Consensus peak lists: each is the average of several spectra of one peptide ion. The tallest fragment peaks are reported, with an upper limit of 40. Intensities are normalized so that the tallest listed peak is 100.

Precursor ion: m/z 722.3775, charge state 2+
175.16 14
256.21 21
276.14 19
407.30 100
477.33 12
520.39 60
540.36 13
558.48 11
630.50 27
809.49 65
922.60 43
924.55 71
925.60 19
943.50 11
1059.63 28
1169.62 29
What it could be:
  ALAEHLSSDLPYK (confident, 99%)
Matched intensity: 80%
Residues whose order the peaks leave open: A1-L2, S7-D9, P11-K13
Marked peaks:
b3: 256.21
y3: 407.30
y4: 520.39
y11^2: 630.50
y7: 809.49
y8: 922.60
b9: 924.55
b9+i: 925.60
y9: 1059.63

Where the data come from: organism=Zea mays. Peptides were fragmented with HCD. Fragment tolerance: 0.5 m/z.